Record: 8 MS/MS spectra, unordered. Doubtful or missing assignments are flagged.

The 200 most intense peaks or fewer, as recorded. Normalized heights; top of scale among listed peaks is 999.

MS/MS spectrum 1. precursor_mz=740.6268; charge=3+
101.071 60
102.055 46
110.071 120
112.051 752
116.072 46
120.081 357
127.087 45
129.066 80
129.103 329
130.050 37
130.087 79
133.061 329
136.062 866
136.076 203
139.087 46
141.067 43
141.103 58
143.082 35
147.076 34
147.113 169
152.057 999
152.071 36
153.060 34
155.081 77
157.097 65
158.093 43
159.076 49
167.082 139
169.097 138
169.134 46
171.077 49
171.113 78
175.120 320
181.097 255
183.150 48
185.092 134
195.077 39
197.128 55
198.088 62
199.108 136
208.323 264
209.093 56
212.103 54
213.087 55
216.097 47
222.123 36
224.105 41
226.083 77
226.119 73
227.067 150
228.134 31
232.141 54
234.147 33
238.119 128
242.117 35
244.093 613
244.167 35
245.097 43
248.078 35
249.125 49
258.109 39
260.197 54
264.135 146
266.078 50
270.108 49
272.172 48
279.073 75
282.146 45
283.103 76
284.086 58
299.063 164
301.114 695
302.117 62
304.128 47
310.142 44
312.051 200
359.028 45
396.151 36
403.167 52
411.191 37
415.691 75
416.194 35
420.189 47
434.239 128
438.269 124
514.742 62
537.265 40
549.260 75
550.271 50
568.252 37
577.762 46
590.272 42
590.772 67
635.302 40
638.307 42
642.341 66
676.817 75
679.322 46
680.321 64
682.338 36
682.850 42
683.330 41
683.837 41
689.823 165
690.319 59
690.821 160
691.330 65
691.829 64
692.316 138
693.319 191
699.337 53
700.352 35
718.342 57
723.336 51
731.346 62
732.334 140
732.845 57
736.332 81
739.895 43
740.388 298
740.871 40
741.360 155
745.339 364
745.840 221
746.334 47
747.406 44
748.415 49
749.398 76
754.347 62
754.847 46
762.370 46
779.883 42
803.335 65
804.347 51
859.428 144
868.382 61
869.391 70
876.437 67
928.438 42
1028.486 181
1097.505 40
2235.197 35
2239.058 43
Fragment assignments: {"301.11": "b3", "244.09": "b2", "120.08": "immonium F", "175.12": "y1", "693.32": "y7", "1028.49": "y10", "227.07": "b2-17", "434.24": "y4", "110.07": "immonium H", "226.08": "b2-18", "283.10": "b3-18", "549.26": "y5", "415.69": "y8^2", "302.12": "b3 isotope", "514.74": "y10^2", "101.07": "immonium Q", "284.09": "b3-17", "216.10": "a2", "310.14": "y6-17^2", "245.10": "b2 isotope", "158.09": "y1-17", "1097.51": "y11-98", "416.19": "y8^2 isotope"}
Call: DQGFPT[Phospho]PTTS[Phospho]PTHGSDTSAR (weak, 40%) / DQGFPT[Phospho]PT[Phospho]TSPTHGSDTSAR (very weak, 15%) / DQGFPTPTT[Phospho]S[Phospho]PTHGSDTSAR (very weak, 10%) / DQGFPTPT[Phospho]TS[Phospho]PTHGSDTSAR (very weak, 10%) / something unlisted (very weak, 25%)

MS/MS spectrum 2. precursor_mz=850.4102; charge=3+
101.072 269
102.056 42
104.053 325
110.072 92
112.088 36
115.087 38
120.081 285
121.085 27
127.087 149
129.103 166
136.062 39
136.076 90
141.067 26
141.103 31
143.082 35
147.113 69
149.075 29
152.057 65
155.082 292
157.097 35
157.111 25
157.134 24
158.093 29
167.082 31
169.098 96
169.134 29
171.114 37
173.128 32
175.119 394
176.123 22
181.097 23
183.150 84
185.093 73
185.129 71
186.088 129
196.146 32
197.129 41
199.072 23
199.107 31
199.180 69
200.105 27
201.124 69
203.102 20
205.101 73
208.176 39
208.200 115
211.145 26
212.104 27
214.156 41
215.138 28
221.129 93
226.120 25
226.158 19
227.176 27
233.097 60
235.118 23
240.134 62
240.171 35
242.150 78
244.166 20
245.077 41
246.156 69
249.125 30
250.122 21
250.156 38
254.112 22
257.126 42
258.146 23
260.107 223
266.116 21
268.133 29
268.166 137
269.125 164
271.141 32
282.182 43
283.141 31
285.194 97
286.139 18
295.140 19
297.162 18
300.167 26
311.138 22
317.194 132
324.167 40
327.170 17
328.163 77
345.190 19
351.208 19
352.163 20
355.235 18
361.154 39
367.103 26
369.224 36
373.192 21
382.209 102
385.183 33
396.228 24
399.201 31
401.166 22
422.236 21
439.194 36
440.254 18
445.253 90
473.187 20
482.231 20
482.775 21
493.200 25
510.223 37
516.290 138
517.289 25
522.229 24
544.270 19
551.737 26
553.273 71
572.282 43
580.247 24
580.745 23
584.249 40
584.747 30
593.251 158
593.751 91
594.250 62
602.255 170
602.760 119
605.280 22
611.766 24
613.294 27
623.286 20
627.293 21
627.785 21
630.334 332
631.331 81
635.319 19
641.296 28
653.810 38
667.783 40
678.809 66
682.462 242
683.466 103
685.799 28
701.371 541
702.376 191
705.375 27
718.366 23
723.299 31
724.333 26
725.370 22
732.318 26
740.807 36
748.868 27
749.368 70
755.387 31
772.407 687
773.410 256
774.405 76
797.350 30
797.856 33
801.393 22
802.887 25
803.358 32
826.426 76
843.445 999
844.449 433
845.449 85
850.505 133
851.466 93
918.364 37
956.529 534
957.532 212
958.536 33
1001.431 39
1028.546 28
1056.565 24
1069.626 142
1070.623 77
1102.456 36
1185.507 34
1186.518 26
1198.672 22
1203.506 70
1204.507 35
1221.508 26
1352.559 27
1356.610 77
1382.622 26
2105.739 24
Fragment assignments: {"843.45": "y9", "772.41": "y8", "701.37": "y7", "956.53": "y10", "844.45": "y9 isotope", "175.12": "y1", "630.33": "y6", "104.05": "immonium M", "101.07": "immonium Q", "773.41": "y8 isotope", "260.11": "internal MQ", "957.53": "y10 isotope", "702.38": "y7 isotope", "602.26": "b11-18^2", "269.13": "b3-98", "516.29": "y5", "317.19": "y3", "186.09": "b2", "602.76": "b11-18^2 isotope", "382.21": "b4-98", "110.07": "immonium H", "445.25": "y4", "845.45": "y9 2nd isotope", "242.15": "internal QL", "328.16": "internal AAAN", "826.43": "y9-17", "185.09": "internal TT-18", "205.10": "internal TM-28", "185.13": "internal IA", "1203.51": "b11-18", "199.18": "internal LI-28", "201.12": "internal IS", "246.16": "y2", "233.10": "internal TM", "257.13": "internal AAN", "214.16": "internal QL-28", "667.78": "b12-18^2", "324.17": "internal SHV", "361.15": "internal TMQ", "115.09": "internal AA-28", "439.19": "internal SHVD", "112.09": "immonium R-17", "740.81": "b13^2", "1102.46": "b10-18", "143.08": "internal AA", "1204.51": "b11-18 isotope", "958.54": "y10 2nd isotope", "385.18": "internal ANAQ", "797.86": "b14^2 isotope", "271.14": "internal AQA", "173.13": "internal IS-28", "755.39": "y8-17", "797.35": "b14^2", "158.09": "a2", "705.38": "b7-98", "227.18": "internal LI", "200.11": "internal AQ", "1352.56": "b12", "1221.51": "b11", "300.17": "y3-17", "367.10": "b3", "551.74": "b10-18^2", "517.29": "y5 isotope", "157.13": "internal IA-28", "176.12": "y1 isotope", "373.19": "internal MQL", "203.10": "internal TT", "352.16": "internal HVD", "355.24": "internal QLI"}
Call: ANT[Phospho]ISHVDTTTMQLIAAANAQAAR (weak, 60%) / ANTIS[Phospho]HVDTTTMQLIAAANAQAAR (very weak, 35%)

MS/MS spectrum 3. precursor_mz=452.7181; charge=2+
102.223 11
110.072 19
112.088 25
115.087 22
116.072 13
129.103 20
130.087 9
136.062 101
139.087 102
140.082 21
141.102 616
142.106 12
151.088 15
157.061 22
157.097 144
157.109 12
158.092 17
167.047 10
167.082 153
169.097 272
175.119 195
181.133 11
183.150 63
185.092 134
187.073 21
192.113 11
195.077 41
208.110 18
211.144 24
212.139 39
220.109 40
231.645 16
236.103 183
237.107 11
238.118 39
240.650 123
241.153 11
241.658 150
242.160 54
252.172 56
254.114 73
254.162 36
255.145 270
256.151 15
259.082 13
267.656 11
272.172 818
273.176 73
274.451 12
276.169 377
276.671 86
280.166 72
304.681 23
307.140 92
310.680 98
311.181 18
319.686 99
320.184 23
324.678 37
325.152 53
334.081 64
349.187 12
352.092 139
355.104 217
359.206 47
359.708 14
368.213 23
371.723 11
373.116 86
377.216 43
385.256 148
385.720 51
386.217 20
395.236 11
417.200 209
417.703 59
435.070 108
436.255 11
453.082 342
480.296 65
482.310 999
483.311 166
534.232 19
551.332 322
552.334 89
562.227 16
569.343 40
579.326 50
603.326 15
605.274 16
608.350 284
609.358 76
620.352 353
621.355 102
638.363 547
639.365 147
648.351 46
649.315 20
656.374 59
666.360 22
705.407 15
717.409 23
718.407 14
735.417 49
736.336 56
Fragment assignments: {"482.31": "y4", "272.17": "y2", "141.10": "a2", "638.36": "y6-98", "276.17": "y5-98^2", "551.33": "y5-98", "169.10": "b2", "255.15": "y2-17", "417.20": "y7^2", "175.12": "y1", "483.31": "y4 isotope", "167.08": "internal PS-18", "241.66": "y4^2", "385.26": "y3", "639.37": "y6-98 isotope", "157.10": "internal PS-28", "352.09": "internal PSS[Phospho]", "185.09": "internal PS", "319.69": "y6-98^2", "552.33": "y5-98 isotope", "276.67": "y5-98^2 isotope", "273.18": "y2 isotope", "334.08": "internal PSS[Phospho]-18", "183.15": "internal PI-28", "417.70": "y7^2 isotope", "736.34": "y6", "242.16": "y4^2 isotope", "735.42": "y7-98", "238.12": "b3-18", "254.16": "y2-18", "112.09": "immonium R-17", "211.14": "internal PI", "368.21": "y7-98^2", "158.09": "y1-17", "562.23": "internal PSS[Phospho]PI", "256.15": "y2-17 isotope", "151.09": "b2-18", "142.11": "a2 isotope", "157.11": "y1-18"}
Call: APSS[Phospho]PIPR (strong, 95%) / APS[Phospho]SPIPR (very weak, 5%)
Modifications: phosphorylation on S4 | Intensity explained: 65% | Bonds covered: 6 of 7

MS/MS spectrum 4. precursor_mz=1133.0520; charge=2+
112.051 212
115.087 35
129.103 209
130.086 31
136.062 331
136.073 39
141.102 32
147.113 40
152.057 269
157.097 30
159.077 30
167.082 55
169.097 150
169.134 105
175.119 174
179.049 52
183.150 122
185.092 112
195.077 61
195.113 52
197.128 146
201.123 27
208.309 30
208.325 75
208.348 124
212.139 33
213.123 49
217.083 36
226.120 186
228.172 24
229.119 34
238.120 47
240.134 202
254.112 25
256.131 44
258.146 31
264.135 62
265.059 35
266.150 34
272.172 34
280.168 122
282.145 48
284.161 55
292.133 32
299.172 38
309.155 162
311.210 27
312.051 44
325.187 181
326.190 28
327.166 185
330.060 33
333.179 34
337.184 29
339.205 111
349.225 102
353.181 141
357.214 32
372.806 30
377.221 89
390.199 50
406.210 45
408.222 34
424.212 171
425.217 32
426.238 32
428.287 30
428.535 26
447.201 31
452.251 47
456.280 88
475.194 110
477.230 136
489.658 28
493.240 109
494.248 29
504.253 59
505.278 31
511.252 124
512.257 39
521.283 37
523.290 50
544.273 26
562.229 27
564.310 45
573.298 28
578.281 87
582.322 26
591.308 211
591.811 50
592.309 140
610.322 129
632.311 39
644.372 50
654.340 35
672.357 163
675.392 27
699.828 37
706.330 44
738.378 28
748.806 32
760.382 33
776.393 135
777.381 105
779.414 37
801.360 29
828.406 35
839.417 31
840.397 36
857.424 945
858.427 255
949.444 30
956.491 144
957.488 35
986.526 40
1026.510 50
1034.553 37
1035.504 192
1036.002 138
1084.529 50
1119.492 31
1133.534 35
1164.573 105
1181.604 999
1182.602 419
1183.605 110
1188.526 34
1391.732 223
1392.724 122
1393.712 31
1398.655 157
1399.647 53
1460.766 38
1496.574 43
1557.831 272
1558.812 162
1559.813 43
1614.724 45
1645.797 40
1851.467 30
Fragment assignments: {"1181.60": "y11", "857.42": "y8", "1182.60": "y11 isotope", "1557.83": "y15-98", "858.43": "y8 isotope", "1391.73": "y13", "591.31": "y11^2", "240.13": "internal PAA", "327.17": "internal SPAA", "325.19": "internal PQV", "175.12": "y1", "197.13": "b2", "956.49": "y9", "353.18": "internal PSPA", "776.39": "b9-98", "610.32": "b7", "511.25": "internal PSPAAS", "1392.72": "y13 isotope", "339.21": "internal IPQ", "1183.61": "y11 2nd isotope", "475.19": "internal PS[Phospho]PI", "1164.57": "y11-17", "169.13": "a2", "264.14": "internal PSP-18", "504.25": "y5", "284.16": "b3", "591.81": "y11^2 isotope", "523.29": "b6", "282.15": "internal PSP", "238.12": "internal SPA-18", "452.25": "b5", "256.13": "internal SPA", "986.53": "b11-98", "512.26": "internal PSPAAS isotope", "632.31": "y6", "1460.77": "y14-98", "779.41": "y15-98^2", "840.40": "y8-17", "957.49": "y9 isotope", "828.41": "y15^2", "266.15": "b3-18", "760.38": "y7", "505.28": "b6-18", "839.42": "y8-18", "326.19": "internal PQV isotope", "582.32": "a7"}
Call: VPSPAASPS[Phospho]PIPQVPQQSGGQR (very strong, 99%)
Modifications: phosphorylation on S9 | Intensity explained: 50% | Bonds covered: 13 of 21 | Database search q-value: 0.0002

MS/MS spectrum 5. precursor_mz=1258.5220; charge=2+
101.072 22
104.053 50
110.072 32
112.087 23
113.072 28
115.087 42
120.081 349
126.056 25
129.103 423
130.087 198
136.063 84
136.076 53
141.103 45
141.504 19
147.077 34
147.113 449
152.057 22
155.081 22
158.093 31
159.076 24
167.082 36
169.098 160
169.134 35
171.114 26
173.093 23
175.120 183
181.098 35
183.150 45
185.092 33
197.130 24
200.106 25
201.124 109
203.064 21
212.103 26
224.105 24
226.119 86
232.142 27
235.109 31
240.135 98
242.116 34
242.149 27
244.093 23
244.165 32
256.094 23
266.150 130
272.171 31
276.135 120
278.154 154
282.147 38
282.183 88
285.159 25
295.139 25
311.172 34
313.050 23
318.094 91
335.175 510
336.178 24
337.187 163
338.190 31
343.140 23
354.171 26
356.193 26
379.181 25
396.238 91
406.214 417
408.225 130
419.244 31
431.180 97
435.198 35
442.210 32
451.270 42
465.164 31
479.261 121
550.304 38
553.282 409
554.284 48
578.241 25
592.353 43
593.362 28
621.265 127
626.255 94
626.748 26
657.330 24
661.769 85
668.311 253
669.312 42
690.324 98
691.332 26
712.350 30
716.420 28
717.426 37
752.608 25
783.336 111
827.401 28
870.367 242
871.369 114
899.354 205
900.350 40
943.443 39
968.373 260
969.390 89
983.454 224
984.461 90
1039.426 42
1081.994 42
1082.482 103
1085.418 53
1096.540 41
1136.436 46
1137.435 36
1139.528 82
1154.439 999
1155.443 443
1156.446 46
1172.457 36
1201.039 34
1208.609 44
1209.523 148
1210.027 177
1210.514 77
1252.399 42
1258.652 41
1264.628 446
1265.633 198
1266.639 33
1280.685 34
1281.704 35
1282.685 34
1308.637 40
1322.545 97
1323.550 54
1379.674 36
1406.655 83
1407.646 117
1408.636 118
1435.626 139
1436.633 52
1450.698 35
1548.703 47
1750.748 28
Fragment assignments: {"1154.44": "b10-98", "335.18": "y3", "147.11": "y1", "1264.63": "y12", "1155.44": "b10-98 isotope", "129.10": "y1-18", "406.21": "y4", "553.28": "y5", "120.08": "immonium F", "968.37": "b8-98", "668.31": "y6", "870.37": "y8", "983.45": "y9", "1265.63": "y12 isotope", "130.09": "y1-17", "1210.03": "precursor-98^2 isotope", "169.10": "internal PA", "278.15": "y2", "1209.52": "precursor-98^2", "1435.63": "b13-98", "276.14": "internal FAG", "871.37": "y8 isotope", "783.34": "y7", "201.12": "internal LS", "690.32": "y13^2", "431.18": "internal LSDD", "1322.55": "b12-98", "626.26": "b11-98^2", "318.09": "internal SDD", "984.46": "y9 isotope", "282.18": "internal PAI", "661.77": "b12-98^2", "1323.55": "b12-98 isotope", "136.08": "immonium Y", "1436.63": "b13-98 isotope", "104.05": "immonium M", "554.28": "y5 isotope", "1548.70": "b14-98", "1156.45": "b10-98 2nd isotope", "141.10": "internal PA-28", "1039.43": "b9-98", "669.31": "y6 isotope", "1081.99": "y19^2", "1096.54": "y10", "1379.67": "y13", "1450.70": "y14", "435.20": "internal YDR", "1266.64": "y12 2nd isotope", "465.16": "internal ADYD", "1750.75": "b16-98", "336.18": "y3 isotope", "112.09": "immonium R-17", "256.09": "b3-98"}
Call: S[Phospho]ADYDRYDADPAILSDDFAGMK (very strong, 99%)
Modifications: phosphorylation on S1 | Intensity explained: 67% | Bonds covered: 14 of 21

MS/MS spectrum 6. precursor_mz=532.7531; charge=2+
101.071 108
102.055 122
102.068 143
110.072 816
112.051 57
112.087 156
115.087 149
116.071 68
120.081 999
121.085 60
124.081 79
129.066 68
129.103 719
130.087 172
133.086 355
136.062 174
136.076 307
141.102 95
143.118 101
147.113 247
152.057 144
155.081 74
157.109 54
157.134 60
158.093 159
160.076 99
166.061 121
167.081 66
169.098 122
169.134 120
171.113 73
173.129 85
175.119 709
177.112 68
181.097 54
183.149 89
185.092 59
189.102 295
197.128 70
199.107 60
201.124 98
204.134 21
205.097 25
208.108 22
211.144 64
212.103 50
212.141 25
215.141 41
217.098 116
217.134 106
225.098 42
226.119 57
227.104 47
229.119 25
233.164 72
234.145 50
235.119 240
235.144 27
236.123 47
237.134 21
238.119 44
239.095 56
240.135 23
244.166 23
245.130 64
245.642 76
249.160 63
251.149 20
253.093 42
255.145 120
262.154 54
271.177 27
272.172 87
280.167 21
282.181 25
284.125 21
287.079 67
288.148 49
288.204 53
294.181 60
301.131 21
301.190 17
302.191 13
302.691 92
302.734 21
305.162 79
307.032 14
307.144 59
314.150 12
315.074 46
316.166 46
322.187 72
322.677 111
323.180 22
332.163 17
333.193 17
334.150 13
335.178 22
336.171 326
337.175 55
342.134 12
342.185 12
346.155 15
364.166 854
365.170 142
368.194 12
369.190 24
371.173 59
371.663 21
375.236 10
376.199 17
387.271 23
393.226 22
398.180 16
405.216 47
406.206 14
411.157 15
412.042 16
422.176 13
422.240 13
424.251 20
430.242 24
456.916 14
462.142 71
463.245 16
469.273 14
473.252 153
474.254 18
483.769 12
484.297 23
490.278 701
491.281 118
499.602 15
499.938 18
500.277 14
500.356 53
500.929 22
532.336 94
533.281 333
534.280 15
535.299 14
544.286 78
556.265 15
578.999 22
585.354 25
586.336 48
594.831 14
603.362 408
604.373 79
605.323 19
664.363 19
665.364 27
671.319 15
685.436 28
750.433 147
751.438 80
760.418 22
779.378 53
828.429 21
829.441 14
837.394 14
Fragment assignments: {"120.08": "immonium F", "364.17": "b3-98", "175.12": "y1", "490.28": "y4", "603.36": "y5", "158.09": "y1-17", "112.09": "immonium R-17", "473.25": "y4-17", "750.43": "y6", "365.17": "b3-98 isotope", "491.28": "y4 isotope", "217.10": "b2-98", "751.44": "y6 isotope", "305.16": "y2-17", "245.64": "y4^2", "322.19": "y2", "462.14": "b3", "287.08": "a2", "121.09": "immonium F isotope", "157.11": "y1-18", "586.34": "y5-17", "316.17": "internal PAF", "315.07": "b2", "282.18": "internal LPA", "393.23": "y3", "474.25": "y4-17 isotope", "376.20": "y3-17"}
Call: S[Phospho]FFLPAFR (very strong, 99%)
Modifications: phosphorylation on S1 | Intensity explained: 36% | Bonds covered: 6 of 7 | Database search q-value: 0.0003

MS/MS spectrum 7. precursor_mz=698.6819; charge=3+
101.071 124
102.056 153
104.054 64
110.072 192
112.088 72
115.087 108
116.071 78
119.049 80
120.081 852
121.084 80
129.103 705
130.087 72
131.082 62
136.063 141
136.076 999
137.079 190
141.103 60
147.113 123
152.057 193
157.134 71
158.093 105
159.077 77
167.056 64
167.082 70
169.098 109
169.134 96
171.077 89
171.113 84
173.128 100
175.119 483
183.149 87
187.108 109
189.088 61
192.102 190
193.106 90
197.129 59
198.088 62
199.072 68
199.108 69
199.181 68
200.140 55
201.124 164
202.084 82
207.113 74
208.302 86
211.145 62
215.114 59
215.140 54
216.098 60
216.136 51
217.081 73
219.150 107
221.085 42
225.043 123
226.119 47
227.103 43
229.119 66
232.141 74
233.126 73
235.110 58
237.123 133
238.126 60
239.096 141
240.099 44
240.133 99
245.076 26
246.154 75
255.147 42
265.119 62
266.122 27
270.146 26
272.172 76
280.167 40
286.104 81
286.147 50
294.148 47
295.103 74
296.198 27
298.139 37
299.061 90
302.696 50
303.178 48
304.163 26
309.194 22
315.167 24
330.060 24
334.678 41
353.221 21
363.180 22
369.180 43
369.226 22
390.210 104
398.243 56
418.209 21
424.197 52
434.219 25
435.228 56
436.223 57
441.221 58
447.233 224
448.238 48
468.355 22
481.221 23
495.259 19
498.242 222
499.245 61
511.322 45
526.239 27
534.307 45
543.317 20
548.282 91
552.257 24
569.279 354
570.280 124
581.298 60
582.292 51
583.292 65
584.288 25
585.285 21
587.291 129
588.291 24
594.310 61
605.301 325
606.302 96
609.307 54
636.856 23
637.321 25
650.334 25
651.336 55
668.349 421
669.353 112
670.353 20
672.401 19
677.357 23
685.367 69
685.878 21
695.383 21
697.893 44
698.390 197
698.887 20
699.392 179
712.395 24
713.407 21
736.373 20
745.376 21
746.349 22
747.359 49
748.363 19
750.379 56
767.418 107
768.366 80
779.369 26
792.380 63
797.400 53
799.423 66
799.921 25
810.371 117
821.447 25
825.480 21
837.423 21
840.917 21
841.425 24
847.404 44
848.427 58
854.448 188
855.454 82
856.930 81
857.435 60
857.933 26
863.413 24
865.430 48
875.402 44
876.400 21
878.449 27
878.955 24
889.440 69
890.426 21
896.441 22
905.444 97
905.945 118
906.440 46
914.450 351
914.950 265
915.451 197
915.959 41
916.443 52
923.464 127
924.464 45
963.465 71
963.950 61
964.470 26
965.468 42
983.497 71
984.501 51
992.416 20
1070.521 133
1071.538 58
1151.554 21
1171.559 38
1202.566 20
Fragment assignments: {"175.12": "y1", "668.35": "y6", "569.28": "y5", "498.24": "y4", "110.07": "immonium H", "854.45": "y8", "102.06": "immonium E", "1070.52": "y10", "923.46": "b8", "570.28": "y5 isotope", "810.37": "b7", "669.35": "y6 isotope", "767.42": "y7", "158.09": "y1-17", "905.44": "b8-18", "855.45": "y8 isotope", "112.09": "immonium R-17", "983.50": "y9", "199.11": "b2-17", "499.25": "y4 isotope", "441.22": "y3", "398.24": "b4-98", "609.31": "b5", "424.20": "y3-17", "984.50": "y9 isotope", "216.14": "b2", "286.15": "y2-18", "906.44": "b8-18 isotope", "924.46": "b8 isotope", "511.32": "b5-98", "334.68": "y6^2", "1171.56": "y11", "304.16": "y2", "650.33": "y6-18", "712.40": "b7-98", "315.17": "internal ISN", "552.26": "y5-17", "481.22": "y4-17", "837.42": "y8-17", "825.48": "b8-98", "670.35": "y6 2nd isotope"}
Call: KSS[Phospho]IISNLTSESVVAGHER (weak, 60%) / KS[Phospho]SIISNLTSESVVAGHER (very weak, 20%) / KSSIIS[Phospho]NLTSESVVAGHER (very weak, 15%)

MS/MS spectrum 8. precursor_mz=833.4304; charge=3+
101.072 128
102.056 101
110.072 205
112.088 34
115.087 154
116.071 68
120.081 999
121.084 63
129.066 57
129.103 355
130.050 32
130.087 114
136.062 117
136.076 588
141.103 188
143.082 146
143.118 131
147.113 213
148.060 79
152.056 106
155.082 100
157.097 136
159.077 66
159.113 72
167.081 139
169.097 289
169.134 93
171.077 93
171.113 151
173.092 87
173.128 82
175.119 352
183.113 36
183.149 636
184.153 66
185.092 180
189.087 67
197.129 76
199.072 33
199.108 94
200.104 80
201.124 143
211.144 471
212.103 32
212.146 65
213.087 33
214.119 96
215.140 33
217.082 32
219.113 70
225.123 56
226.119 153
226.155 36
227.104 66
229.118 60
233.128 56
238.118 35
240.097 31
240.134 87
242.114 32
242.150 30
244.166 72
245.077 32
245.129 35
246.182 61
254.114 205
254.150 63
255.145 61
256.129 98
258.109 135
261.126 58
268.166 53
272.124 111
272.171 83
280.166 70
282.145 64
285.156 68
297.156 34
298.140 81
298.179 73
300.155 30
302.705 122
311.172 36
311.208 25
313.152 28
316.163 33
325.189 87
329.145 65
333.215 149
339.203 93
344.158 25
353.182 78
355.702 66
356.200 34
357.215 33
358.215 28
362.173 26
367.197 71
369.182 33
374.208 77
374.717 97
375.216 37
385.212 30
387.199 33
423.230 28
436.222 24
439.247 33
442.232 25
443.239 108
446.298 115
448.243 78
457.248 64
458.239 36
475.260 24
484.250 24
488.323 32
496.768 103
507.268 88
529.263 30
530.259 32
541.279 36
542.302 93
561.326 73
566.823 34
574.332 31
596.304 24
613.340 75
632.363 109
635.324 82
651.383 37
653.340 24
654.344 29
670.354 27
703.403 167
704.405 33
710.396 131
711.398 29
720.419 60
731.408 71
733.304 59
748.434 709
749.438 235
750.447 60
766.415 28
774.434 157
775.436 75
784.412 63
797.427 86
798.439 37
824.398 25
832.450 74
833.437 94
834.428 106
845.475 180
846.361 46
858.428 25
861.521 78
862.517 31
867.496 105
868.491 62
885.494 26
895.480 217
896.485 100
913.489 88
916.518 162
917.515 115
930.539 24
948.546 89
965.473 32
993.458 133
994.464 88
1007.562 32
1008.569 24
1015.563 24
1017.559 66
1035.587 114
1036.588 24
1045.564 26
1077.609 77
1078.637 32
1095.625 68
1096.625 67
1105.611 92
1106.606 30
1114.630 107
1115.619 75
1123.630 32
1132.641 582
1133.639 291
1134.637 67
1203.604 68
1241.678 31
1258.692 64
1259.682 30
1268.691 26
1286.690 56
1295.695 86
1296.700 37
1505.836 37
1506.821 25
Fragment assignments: {"120.08": "immonium F", "748.43": "y6", "136.08": "immonium Y", "1132.64": "y10", "175.12": "y1", "1133.64": "y10 isotope", "749.44": "y6 isotope", "895.48": "b8-98", "254.11": "internal PSS-18", "993.46": "b8", "101.07": "immonium Q", "1035.59": "y9", "272.12": "internal PSS", "1114.63": "y10-18", "496.77": "b9-98^2", "896.49": "b8-98 isotope", "374.72": "y6^2", "833.44": "precursor^3", "1105.61": "b10-98", "948.55": "y8", "507.27": "b5-98", "994.46": "b8 isotope", "1295.70": "y11", "635.32": "b6-98", "448.24": "b8-98^2", "861.52": "y7", "374.21": "internal PIY", "1115.62": "y10-17", "298.18": "internal SLP", "731.41": "y6-17", "280.17": "internal SLP-18", "1203.60": "b10", "1134.64": "y10 2nd isotope", "1017.56": "y9-18", "282.15": "internal PPS", "121.08": "immonium F isotope", "750.45": "y6 2nd isotope", "733.30": "b6", "1296.70": "y11 isotope", "651.38": "y5", "1505.84": "y13", "375.22": "y6^2 isotope", "112.09": "immonium R-17", "566.82": "y10^2", "488.32": "y4", "862.52": "y7 isotope", "1106.61": "b10-98 isotope", "358.22": "internal LFP", "313.15": "internal PSQ", "670.35": "internal PPSQLF", "362.17": "internal PYT", "1268.69": "b11-98", "344.16": "internal PYT-18", "930.54": "y8-18", "1036.59": "y9 isotope"}
Call: S[Phospho]RPPSQLFPIYPSSLPYTLVR (moderate, 65%) / SRPPS[Phospho]QLFPIYPSSLPYTLVR (very weak, 35%)

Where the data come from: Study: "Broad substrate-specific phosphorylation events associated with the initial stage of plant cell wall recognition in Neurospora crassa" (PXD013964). Taxon: Neurospora crassa. Protein digestion was performed with trypsin. Tandem mass spectra were obtained on Q Exactive.